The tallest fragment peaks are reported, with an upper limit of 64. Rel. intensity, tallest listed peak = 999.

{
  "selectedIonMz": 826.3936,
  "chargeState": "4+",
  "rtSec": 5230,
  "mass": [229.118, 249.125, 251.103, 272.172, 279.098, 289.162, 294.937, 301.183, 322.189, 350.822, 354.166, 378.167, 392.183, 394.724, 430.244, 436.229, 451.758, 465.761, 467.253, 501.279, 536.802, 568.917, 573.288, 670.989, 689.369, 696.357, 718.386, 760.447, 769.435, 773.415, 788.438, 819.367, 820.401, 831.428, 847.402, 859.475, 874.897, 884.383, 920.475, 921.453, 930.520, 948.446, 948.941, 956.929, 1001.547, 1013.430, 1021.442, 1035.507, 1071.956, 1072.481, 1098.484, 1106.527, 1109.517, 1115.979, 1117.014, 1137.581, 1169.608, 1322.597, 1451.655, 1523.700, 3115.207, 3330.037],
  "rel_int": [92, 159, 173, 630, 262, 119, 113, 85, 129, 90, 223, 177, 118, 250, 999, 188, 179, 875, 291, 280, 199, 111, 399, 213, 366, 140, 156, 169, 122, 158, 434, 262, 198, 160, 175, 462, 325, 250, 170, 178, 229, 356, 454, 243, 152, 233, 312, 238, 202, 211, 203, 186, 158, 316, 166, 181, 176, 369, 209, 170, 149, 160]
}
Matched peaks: 289.16 = y2 | 322.19 = b3 | 378.17 = internal TEF | 394.72 = b9^2+ | 430.24 = b10^2+ | 436.23 = y3 | 465.76 = b11^2+ | 501.28 = b12^2+ | 536.80 = b13^2+ | 573.29 = y4 | 689.37 = b8 | 760.45 = a9 | 773.42 = y6 | 788.44 = b9 | 859.48 = b10 | 920.48 = y7 | 930.52 = b11 | 956.93 = y16^2+ | 1001.55 = b12 | 1021.44 = y17^2+ | 1035.51 = y8 | 1071.96 = y18^2+ | 1106.53 = y9 | 1322.60 = y11 | 1451.66 = y12
Ranked matches:
1. ALHPAAAGVAAAASTEFENAESEADFSIHFNR via the M+1 peak [45%]
2. ALHPAAAGVAAAASTEFEN(deam)AESEADFSIHFNR [25%]
Deamidation and a 13C precursor both add about 1 Da.
Observed mass: 3301.545 Da (M+1 peak)

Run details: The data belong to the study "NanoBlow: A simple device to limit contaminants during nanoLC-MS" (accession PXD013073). Taxon: Mus musculus. The sample: material: brain tryptic digest; dose: 100 ng peptide injected. The peptides result from digestion with trypsin. Fragment spectra were generated by HCD and measured on Q Exactive.